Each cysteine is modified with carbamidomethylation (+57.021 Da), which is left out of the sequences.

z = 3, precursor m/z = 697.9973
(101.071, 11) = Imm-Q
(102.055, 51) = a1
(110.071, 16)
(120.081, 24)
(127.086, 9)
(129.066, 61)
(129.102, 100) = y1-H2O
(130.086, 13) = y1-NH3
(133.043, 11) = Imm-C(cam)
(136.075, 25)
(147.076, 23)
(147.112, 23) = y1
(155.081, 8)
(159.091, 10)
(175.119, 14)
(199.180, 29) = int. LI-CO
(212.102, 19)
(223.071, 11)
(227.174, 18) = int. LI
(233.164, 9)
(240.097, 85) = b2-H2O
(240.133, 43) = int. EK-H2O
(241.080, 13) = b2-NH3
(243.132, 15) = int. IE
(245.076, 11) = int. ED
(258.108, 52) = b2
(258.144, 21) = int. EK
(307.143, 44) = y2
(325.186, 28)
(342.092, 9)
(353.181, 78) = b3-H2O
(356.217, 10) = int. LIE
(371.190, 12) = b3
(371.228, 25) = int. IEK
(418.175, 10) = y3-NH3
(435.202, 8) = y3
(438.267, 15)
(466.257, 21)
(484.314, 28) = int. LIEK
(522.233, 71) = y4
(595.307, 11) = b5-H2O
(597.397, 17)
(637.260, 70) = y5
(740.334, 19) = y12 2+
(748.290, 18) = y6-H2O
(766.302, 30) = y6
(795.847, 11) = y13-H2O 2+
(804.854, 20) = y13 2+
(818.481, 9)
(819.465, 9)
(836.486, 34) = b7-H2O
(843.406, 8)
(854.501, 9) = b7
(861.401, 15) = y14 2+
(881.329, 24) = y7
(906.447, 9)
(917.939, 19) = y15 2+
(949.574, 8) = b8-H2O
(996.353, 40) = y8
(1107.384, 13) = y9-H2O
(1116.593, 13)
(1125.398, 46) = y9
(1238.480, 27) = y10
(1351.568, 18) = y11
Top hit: EQLIEKLIEDDEN[Deamidated]SQCK
Reliability: 99%
PTMs: deamidation on N13
Calculated mass: 2090.9678 Da
Matched intensity: 77%
Species: Homo sapiens
Neutral mass: 2090.970 Da

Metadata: Biological source: Homo sapiens. Conditions of this sample: material: ejaculated spermatozoa. Digestion enzyme: trypsin. MS/MS fragmentation: HCD.